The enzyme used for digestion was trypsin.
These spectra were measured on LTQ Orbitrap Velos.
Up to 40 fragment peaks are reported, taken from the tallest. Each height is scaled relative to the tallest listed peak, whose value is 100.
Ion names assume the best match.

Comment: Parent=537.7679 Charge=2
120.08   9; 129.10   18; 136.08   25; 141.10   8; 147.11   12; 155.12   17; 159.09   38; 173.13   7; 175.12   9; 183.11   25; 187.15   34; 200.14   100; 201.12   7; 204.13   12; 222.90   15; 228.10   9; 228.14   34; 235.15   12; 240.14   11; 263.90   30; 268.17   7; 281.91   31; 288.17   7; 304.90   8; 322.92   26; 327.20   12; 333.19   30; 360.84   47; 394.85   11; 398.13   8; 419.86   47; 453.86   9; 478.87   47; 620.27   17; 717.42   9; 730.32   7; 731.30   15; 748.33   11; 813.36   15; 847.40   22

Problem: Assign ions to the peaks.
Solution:
147.11 → y1 +K
333.19 → y2 +W
620.27 → y5 +GDD
748.33 → y6 +Q
847.40 → y7 +V
228.14 → b2 +NL
327.20 → b3 +V
129.10 → y1-18
730.32 → y6-18
731.30 → y6-17
200.14 → a2
159.09 → Imm-W

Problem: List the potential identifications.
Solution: {"NLVQGDDWK": "99%"}

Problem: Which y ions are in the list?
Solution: y1, y2, y5, y6 and y7.